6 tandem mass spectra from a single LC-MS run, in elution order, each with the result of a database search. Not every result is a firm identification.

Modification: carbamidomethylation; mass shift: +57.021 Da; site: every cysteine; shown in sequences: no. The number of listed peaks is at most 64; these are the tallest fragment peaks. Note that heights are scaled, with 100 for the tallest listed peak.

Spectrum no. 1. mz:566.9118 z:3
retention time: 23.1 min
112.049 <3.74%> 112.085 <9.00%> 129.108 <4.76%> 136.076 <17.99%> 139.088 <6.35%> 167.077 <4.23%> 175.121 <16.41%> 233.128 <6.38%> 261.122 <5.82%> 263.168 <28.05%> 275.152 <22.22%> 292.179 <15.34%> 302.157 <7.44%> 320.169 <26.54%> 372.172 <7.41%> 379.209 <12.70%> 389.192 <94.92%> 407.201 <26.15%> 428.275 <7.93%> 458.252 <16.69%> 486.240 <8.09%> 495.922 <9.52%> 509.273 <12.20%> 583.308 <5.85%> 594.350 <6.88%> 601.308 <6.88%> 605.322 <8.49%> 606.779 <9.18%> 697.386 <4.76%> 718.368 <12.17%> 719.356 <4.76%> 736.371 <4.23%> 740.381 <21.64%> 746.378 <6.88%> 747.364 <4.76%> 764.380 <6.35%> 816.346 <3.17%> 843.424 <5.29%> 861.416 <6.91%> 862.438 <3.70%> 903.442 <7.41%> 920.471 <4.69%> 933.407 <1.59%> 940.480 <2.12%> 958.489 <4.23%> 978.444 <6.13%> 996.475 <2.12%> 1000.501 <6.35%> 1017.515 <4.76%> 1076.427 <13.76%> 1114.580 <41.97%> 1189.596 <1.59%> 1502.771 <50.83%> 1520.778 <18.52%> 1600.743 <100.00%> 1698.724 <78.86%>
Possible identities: {"RYS[Phospho]PPYYS[Phospho]PPRR": "99%"}
Observed mass: 1697.714 Da
Ions assigned: imm Y 136.08 | y1 175.12 | y4++ 263.17 | a2 292.18 | b2-H2O 302.16 | b2 320.17 | y6-H3PO4++ 379.21 | b3-H3PO4 389.19 | y3 428.28 | b4-H3PO4 486.24 | y8-H3PO4++ 509.27 | b5-H3PO4 583.31 | y5-H3PO4 594.35 | y9++ 606.78 | b6-H3PO4 746.38 | y7-H3PO4 920.47 | y8-H3PO4 1017.52 | b8-H3PO4 1076.43 | y9-H3PO4 1114.58 | precursor 1698.72

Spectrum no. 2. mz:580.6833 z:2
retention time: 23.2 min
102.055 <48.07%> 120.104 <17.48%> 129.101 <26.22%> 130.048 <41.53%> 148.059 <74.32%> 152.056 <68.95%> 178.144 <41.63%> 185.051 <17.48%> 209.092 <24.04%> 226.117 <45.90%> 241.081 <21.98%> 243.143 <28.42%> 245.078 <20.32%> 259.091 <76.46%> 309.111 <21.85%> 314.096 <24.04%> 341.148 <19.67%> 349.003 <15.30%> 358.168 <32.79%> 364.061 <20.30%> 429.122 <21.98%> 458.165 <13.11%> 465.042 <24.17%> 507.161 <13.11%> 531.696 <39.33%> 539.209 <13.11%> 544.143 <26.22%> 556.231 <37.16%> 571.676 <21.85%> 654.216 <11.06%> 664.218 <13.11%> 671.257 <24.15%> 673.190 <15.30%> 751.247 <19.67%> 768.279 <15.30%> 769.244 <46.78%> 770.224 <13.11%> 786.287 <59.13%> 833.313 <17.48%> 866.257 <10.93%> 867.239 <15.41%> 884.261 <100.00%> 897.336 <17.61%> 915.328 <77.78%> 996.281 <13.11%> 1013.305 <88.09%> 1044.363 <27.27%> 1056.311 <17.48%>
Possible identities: {"NKDS[Phospho]EDDEE": "99%"}
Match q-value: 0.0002
Observed mass: 1159.352 Da
Ions assigned: imm E 102.06 | y1-H2O 130.05 | y1 148.06 | b2-NH3 226.12 | b2 243.14 | internal ED 245.08 | y2-H2O 259.09 | b3-NH3 341.15 | b3 358.17 | b8-H3PO4++ 458.17 | y4 507.16 | precursor-H3PO4++ 531.70 | b5-H3PO4 556.23 | precursor-H2O++ 571.68 | b5 654.22 | b6-H3PO4 671.26 | b6 769.24 | b7-H3PO4 786.29 | b7-H2O 866.26 | b7-NH3 867.24 | b7 884.26 | b8-H3PO4 915.33 | b8-NH3 996.28 | b8 1013.31

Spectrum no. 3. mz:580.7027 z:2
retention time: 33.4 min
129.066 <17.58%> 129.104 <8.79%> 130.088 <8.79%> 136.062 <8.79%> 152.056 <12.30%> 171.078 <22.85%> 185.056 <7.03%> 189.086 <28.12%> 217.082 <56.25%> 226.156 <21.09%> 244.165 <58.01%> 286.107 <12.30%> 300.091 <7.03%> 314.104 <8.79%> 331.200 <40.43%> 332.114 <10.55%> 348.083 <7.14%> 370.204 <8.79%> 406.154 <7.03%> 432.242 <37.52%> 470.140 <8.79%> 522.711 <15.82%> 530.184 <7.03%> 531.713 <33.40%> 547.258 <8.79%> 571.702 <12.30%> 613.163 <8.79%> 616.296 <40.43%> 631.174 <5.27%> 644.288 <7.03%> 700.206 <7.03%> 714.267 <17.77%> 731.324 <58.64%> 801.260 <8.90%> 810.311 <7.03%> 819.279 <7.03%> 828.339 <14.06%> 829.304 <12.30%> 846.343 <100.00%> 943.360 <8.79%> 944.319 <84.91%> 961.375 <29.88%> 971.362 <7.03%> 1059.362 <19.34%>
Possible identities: {"TDDDS[Phospho]DTSPK": "80%", "TDDDSDTS[Phospho]PK": "10%", "TDDDSDT[Phospho]SPK": "5%"}
Observed mass: 1159.391 Da
Ions assigned, assuming the first: y1-H2O 129.10 | y1-NH3 130.09 | a2 189.09 | b2 217.08 | y2-H2O 226.16 | y2 244.17 | b3-H2O 314.10 | y3 331.20 | b3 332.11 | y7-H2O++ 406.15 | y4 432.24 | y9++ 530.18 | precursor-H3PO4++ 531.71 | precursor-H2O++ 571.70 | y6-H3PO4 616.30 | b6-H3PO4 631.17 | y6 714.27 | y7-H3PO4 731.32 | b8-H3PO4 819.28 | y7 829.30 | y8-H3PO4 846.34 | y8 944.32 | y9-H3PO4 961.38 | y9 1059.36

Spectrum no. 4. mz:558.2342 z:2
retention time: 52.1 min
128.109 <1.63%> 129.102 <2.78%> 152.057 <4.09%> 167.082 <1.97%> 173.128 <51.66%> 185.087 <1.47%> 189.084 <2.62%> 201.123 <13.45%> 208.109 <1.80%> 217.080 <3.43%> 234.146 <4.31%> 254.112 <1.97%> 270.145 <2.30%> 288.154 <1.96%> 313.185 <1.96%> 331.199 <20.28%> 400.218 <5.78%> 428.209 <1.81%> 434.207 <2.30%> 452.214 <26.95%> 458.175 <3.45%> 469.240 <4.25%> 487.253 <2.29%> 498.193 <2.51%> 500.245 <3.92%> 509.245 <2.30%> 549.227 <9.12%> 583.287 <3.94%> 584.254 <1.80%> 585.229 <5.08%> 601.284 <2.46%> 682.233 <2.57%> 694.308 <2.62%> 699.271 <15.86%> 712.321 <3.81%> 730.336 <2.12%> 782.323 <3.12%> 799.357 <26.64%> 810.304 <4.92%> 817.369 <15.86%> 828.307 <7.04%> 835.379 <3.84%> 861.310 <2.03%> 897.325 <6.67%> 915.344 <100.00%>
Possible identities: {"SLSENSS[Phospho]PSK": "98%"}
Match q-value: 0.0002
Observed mass: 1114.454 Da
Ions assigned: y1-H2O 129.10 | a2 173.13 | b2 201.12 | internal SE 217.08 | y2 234.15 | b3-H2O 270.15 | b3 288.15 | y3-H2O 313.19 | y3 331.20 | y4-H3PO4 400.22 | y8++ 458.18 | y5-H3PO4 487.25 | y4 498.19 | precursor-H3PO4++ 509.25 | precursor-H2O++ 549.23 | y5 585.23 | y6-H3PO4 601.28 | y6-NH3 682.23 | y6 699.27 | y7-H3PO4 730.34 | y7-H2O 810.30 | y8-H3PO4 817.37 | y7 828.31 | y8-H2O 897.33 | y8 915.34

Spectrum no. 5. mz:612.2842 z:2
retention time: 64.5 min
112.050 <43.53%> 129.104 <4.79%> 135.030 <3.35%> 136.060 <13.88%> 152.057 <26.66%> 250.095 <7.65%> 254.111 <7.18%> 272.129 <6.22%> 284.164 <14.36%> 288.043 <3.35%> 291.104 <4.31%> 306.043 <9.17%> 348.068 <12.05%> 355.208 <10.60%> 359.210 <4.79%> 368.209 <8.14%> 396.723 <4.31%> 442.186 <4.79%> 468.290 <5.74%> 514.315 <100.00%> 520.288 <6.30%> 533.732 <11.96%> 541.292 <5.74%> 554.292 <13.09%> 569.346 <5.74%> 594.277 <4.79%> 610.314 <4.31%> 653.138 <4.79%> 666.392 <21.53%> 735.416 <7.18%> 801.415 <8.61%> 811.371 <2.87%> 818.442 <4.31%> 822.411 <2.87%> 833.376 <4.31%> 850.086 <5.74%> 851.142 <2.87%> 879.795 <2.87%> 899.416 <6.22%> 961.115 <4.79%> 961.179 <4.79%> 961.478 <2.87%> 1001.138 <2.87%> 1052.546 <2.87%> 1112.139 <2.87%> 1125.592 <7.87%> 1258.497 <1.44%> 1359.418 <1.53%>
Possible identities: {"TSTTS[Phospho]PTIAHK": "98%"}
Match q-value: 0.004
Observed mass: 1222.554 Da
Ions assigned: b3-H2O 272.13 | y3 355.21 | y7-H3PO4++ 368.21 | y4 468.29 | y5 569.35 | y6 666.39 | y7-H3PO4 735.42 | y7 833.38

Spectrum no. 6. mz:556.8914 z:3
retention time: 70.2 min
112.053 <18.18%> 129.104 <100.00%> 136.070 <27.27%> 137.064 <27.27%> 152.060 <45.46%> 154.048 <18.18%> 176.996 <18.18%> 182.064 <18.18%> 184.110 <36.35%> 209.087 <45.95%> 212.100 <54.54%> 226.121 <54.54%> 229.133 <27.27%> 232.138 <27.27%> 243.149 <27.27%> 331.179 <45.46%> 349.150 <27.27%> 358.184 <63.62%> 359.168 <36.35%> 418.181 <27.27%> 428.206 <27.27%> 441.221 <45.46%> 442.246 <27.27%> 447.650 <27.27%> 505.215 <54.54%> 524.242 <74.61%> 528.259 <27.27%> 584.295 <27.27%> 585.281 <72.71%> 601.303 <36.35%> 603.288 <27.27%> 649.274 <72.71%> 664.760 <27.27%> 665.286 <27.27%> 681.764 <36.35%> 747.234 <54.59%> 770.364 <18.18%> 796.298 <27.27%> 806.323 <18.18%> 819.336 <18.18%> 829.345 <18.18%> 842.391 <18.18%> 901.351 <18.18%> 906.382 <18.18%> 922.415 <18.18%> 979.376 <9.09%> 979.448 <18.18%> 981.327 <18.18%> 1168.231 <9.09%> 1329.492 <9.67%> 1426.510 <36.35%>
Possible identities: {"NKPGGFSSM[Oxidation]GSM[Oxidation]GS[Phospho]GR": "95%"}
Observed mass: 1667.652 Da
Ions assigned: b2-NH3 226.12 | y2 232.14 | b2 243.15 | y4-H3PO4 358.18 | y8++ 447.65 | y5-H3PO4 505.22 | precursor-H3PO4+++ 524.24 | b6-NH3 584.30 | b6 601.30 | y7-H3PO4 649.27 | y14-H3PO4++ 664.76 | y8-H3PO4 796.30 | b9 922.42 | b10 979.45 | y9 981.33 | y13 1329.49 | y14 1426.51

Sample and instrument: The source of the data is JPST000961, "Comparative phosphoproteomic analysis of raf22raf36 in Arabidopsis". The origin of the sample is Arabidopsis thaliana. The sample was digested using trypsin. Data acquired on TripleTOF 5600.